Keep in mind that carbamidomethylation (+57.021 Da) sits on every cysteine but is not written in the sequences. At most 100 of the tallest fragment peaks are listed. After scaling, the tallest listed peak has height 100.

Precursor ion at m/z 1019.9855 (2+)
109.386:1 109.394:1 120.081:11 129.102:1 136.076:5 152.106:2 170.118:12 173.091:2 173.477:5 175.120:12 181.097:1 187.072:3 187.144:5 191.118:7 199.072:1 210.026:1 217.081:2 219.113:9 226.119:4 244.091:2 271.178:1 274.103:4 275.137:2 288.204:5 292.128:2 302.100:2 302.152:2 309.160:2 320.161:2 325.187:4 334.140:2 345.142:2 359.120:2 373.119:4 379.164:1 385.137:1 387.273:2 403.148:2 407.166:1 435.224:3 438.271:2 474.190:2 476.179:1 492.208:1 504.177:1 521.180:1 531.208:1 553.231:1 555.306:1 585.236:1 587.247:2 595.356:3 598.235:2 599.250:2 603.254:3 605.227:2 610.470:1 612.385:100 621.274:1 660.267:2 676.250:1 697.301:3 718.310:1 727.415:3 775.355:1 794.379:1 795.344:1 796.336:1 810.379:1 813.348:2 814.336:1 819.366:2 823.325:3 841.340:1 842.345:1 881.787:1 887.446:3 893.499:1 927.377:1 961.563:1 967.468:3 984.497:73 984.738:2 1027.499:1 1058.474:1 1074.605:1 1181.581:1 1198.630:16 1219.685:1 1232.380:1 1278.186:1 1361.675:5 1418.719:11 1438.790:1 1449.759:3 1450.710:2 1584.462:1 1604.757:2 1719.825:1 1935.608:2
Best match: FATDGEGYK[+86.0368]PCDPQVIR
Reliability: 0.90
Modified residues: hydroxyisobutyrylation on K9 | Bonds covered: 12 of 16 | Protein match: Spectrin beta chain, non-erythrocytic 1 (Sptbn1, Q62261) | Position in protein: 594-610 | Taxon: Mus musculus | Precursor neutral mass: 2037.956 Da | Order taken from the database: F1-A2, D4-G5, G7-Y8, P13-Q14
Fragment assignments: imm. F (120.081), imm. Y (136.076), internal AT (173.091), y1 (175.120), internal GE (187.072), a2 (191.118), internal TD-H2O (199.072), internal TD (217.081), b2 (219.113), internal PQ (226.119), internal GEG (244.091), y2-NH3 (271.178), internal TDG (274.103), y2 (288.204), internal DGE (302.100), b3-H2O (302.152), b3 (320.161), internal PQV (325.187), internal ATDG (345.142), internal DGEG (359.120), internal PCD (373.119), y3 (387.273), internal TDGE (403.148), internal GYK[+86.0368] (435.224), internal PQVI (438.271), b5 (492.208), internal K[+86.0368]PCD (587.247), y5-NH3 (595.356), internal PCDPQ (598.235), y5 (612.385), b7-H2O (660.267), internal PCDPQV (697.301), y6 (727.415), y13-NH3++ (794.379), a8 (813.348), b8-H2O (823.325), b8 (841.340), b8 13C (842.345), y7 (887.446), y8-NH3 (967.468), y8 (984.497), y9 (1198.630), y11 (1418.719), y14 (1719.825)

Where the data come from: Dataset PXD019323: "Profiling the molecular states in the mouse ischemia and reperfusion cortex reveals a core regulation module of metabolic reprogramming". Derived from Mus musculus. Peptides were generated by digestion with trypsin. Which instrument and fragmentation? Q Exactive Plus and HCD.